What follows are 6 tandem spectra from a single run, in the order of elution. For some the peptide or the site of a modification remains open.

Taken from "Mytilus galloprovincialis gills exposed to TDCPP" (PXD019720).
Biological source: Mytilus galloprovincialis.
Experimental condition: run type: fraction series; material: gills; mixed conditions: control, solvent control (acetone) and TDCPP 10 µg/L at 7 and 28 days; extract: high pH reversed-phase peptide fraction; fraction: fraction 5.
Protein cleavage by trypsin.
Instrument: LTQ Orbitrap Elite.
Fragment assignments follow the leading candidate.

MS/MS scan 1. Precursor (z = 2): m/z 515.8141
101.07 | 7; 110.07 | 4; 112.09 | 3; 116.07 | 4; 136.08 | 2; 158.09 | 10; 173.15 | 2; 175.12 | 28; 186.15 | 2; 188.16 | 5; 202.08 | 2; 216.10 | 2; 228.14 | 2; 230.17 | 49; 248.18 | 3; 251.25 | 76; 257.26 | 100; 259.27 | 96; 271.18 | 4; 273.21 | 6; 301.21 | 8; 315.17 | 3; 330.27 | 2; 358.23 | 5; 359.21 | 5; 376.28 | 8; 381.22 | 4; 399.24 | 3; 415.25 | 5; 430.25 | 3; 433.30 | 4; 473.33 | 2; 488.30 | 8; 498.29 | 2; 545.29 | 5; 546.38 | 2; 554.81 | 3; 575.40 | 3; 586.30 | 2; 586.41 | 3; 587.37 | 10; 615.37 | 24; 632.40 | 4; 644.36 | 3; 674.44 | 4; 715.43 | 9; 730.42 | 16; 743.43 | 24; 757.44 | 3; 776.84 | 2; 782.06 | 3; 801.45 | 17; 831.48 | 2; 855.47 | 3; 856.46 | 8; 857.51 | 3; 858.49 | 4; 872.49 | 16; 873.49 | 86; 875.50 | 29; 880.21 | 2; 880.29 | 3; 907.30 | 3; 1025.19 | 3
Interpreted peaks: 175.12 [y1 +R] | 730.42 [y7] | 301.21 [b1 +[TMT6plex]-A] | 358.23 [b2 +G] | 415.25 [b3 +G] | 615.37 [b5 +TV] | 743.43 [b6 +Q] | 158.09 [y1-NH3] | 271.18 [y2-NH3] | 399.24 [y3-NH3] | 498.29 [b4-H2O] | 273.21 [a1] | 587.37 [a5] | 715.43 [a6] | 101.07 [imm(Q)] | 112.09 [imm(R-NH3)] | 230.17 [intact tag]
Shortlist: {"[TMT6plex]-AGGTVQLR": "80%"}
Neutral mass: 1029.614 Da

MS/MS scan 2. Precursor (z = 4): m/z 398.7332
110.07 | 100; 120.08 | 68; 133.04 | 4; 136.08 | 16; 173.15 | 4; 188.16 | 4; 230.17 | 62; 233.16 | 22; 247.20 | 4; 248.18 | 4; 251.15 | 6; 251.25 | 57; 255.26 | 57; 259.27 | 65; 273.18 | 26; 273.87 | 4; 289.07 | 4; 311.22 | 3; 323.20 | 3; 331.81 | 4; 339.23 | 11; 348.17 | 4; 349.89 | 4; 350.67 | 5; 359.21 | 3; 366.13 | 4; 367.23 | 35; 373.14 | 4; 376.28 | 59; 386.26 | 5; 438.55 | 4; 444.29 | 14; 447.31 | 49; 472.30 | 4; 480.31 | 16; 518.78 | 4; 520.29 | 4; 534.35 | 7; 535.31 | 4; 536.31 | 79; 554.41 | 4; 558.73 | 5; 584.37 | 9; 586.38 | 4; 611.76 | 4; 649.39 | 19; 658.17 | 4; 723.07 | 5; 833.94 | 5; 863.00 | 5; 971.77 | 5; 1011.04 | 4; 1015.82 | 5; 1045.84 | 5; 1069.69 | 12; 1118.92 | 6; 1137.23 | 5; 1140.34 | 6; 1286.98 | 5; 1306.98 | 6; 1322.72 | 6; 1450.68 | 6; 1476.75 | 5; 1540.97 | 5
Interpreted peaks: 376.28 [y1 +K[TMT6plex]] | 447.31 [y2 +A] | 584.37 [y3 +H] | 367.23 [b1 +[TMT6plex]-H] | 480.31 [b2 +I] | 339.23 [a1] | 110.07 [imm(H)] | 136.08 [imm(Y)] | 230.17 [intact tag]
Shortlist: {"[TMT6plex]-HIHLDYHAK[TMT6plex]": "60%"}
Neutral mass: 1590.904 Da

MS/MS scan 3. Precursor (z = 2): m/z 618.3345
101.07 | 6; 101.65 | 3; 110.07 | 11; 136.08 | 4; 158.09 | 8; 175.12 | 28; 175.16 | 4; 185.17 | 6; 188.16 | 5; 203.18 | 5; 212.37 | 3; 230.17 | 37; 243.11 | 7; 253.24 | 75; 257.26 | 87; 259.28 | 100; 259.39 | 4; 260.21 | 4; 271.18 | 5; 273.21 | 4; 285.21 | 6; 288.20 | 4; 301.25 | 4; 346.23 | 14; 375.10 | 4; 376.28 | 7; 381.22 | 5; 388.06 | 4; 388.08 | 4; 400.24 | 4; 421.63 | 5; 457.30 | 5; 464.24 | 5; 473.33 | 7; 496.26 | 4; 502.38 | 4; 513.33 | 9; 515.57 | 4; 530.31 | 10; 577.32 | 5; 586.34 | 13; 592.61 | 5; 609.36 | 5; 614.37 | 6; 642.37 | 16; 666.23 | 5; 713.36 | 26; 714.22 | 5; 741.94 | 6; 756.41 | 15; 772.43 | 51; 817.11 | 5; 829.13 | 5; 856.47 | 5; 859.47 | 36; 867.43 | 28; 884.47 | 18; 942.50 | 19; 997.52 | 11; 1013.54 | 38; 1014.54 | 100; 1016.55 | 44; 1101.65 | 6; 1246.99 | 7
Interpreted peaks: 175.12 [y1 +R] | 288.20 [y2 +L] | 530.31 [y4 +NQ] | 772.43 [y6 +LE] | 859.47 [y7 +S] | 464.24 [b2 +[TMT6plex]-M[Oxidation]S] | 577.32 [b3 +L] | 158.09 [y1-NH3] | 271.18 [y2-NH3] | 400.24 [b2-CH4SO] | 513.33 [b3-CH4SO] | 642.37 [b4-CH4SO] | 756.41 [b5-CH4SO] | 884.47 [b6-CH4SO] | 586.34 [p-CH4SO(2+)] | 101.07 [imm(Q)] | 230.17 [intact tag]
Shortlist: {"[TMT6plex]-M[Oxidation]SLENQLR": "80%"}
Neutral mass: 1234.654 Da

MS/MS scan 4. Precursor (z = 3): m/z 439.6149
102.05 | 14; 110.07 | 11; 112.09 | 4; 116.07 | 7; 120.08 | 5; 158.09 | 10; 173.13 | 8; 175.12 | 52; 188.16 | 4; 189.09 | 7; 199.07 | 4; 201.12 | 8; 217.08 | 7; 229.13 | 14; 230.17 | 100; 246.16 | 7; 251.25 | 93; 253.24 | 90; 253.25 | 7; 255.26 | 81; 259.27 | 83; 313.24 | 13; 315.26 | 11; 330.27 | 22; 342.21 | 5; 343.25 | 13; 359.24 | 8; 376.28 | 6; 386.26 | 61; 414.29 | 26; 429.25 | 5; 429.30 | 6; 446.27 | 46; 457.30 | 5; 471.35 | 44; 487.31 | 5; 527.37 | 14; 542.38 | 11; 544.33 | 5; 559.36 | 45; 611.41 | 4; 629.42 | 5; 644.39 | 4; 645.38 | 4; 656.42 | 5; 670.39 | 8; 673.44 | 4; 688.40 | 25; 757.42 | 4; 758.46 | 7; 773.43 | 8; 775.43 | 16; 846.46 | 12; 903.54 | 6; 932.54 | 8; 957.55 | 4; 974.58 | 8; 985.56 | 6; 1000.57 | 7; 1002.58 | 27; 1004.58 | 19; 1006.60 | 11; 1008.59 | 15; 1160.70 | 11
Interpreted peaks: 175.12 [y1 +R] | 903.54 [y5] | 974.58 [y6 +A] | 343.25 [b1 +[TMT6plex]-I] | 414.29 [b2 +A] | 527.37 [b3 +I] | 656.42 [b4 +E] | 158.09 [y1-NH3] | 644.39 [y3-NH3] | 773.43 [y4-NH3] | 957.55 [y6-NH3] | 315.26 [a1] | 102.05 [imm(E)] | 112.09 [imm(R-NH3)] | 230.17 [intact tag]
Shortlist: {"[TMT6plex]-IAIEK[TMT6plex]ER": "70%"}
Neutral mass: 1315.823 Da

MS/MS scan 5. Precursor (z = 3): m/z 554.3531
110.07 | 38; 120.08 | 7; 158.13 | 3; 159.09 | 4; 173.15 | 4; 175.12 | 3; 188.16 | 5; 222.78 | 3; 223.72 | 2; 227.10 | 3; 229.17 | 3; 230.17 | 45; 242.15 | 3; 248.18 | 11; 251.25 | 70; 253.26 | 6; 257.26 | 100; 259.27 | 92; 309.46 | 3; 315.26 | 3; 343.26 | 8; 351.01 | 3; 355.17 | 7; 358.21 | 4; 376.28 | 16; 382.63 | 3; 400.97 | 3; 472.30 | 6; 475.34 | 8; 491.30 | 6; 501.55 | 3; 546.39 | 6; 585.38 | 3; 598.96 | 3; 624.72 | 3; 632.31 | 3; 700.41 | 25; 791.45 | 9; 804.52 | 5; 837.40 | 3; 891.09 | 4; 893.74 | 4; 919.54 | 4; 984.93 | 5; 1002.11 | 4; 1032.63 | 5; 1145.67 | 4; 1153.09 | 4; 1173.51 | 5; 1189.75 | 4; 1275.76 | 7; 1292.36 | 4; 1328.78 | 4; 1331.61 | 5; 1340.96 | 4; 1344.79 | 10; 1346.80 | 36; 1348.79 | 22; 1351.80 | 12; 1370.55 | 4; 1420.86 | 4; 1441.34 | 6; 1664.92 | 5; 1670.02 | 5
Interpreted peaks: 376.28 [y1 +K[TMT6plex]] | 491.30 [y2 +D] | 1189.75 [y6] | 343.26 [b1 +[TMT6plex]-L] | 472.30 [b2 +E] | 585.38 [b3 +I] | 700.41 [b4 +D] | 315.26 [a1] | 230.17 [intact tag]
Shortlist: {"[TMT6plex]-LEIDIK[TMT6plex]DK[TMT6plex]": "85%"}
Neutral mass: 1660.037 Da
Residues whose order the peaks leave open: I5-K6

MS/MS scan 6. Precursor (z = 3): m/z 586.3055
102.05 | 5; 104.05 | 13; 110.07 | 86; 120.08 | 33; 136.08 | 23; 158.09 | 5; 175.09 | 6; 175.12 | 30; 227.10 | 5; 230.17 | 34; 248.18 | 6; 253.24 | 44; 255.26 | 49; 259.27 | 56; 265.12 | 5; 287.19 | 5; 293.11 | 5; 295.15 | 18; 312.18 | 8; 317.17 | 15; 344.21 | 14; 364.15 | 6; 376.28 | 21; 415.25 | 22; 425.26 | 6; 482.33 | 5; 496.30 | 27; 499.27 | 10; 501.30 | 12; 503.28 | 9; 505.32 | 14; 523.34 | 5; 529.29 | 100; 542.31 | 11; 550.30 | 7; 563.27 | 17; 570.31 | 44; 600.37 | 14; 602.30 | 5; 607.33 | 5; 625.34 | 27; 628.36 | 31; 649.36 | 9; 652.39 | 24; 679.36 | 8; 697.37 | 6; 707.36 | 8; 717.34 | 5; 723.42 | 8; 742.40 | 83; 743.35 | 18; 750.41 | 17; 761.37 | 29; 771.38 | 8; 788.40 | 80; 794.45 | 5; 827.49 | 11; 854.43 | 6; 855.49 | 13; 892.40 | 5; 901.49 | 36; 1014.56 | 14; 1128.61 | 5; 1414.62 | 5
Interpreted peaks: -
Shortlist: unassigned
Neutral mass: 1755.895 Da